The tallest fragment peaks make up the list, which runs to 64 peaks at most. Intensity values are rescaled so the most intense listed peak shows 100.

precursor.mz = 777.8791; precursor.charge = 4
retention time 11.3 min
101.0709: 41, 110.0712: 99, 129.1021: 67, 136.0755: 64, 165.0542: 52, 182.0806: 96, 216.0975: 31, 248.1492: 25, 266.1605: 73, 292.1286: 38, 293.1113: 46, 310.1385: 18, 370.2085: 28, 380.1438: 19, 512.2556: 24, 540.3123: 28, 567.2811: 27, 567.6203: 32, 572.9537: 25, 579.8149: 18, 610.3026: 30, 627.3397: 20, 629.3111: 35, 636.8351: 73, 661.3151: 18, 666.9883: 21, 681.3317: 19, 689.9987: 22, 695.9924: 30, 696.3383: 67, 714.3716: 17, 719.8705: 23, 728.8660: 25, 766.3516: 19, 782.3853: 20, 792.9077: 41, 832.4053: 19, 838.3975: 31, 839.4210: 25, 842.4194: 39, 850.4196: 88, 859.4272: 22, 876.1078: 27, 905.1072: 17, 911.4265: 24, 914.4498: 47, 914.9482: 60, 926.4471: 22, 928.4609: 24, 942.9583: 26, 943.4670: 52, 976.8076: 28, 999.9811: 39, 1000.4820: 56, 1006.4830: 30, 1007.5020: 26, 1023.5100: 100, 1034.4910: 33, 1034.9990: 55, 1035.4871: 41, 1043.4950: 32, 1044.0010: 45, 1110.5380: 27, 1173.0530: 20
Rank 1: HKGGKAHRGTQNPSQDQGNSPSGKGISSQY (0.90)
Mods: none
Theoretical neutral mass: 3107.4881 Da
Mass error: -0.3 ppm
Bonds covered: 13 of 29
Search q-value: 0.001
Source protein: Semenogelin-1 (SEMG1, P04279)
Position in protein: 130-159
Observed mass: 3107.487 Da
Termini: one end was not made by the enzyme
Order not fixed by the main ion series: H1-K2, G3-Q11, P13-Q15, G23-S28
Fragment assignments: y1+ +Y = 182.08, y2+ +Q = 310.14, y8+ = 839.42, y9+ +S = 926.45, y10+ +P = 1023.51, y10++ = 512.26, y11+ +S = 1110.54, b2+ +HK = 266.16, b11++ = 579.81, b12++ +N = 636.84, b15++ +PSQ = 792.91, b16++ +D = 850.42, b16+++ = 567.28, b17++ +Q = 914.45, b18++ +G = 942.96, b19++ +N = 999.98, b19+++ = 666.99, b20++ +S = 1043.50, b20+++ = 695.99, y2-H2O+ = 292.13, y2-NH3+ = 293.11, y3-NH3+ = 380.14, y10-NH3+ = 1006.48, b2-H2O+ = 248.15, b14-H2O++ = 719.87, b20-H2O++ = 1034.49, int(SQ) = 216.10, int(PSGK) = 370.21, int(PSGKGI) = 540.31, imm. Q = 101.07, imm. H = 110.07, imm. Y = 136.08, b16+++ isotope = 567.62, b17++ isotope = 914.95, b18++ isotope = 943.47, b19++ isotope = 1000.48, b20-H2O++ isotope = 1035.00, b20++ isotope = 1044.00

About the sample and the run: Taxon: Homo sapiens. Sample conditions: material: sperm; extract: acid-extracted protamines, gel bands of protamine 1 and 2. Cleavage enzyme: chymotrypsin. Acquisition was done on Orbitrap Fusion Lumos.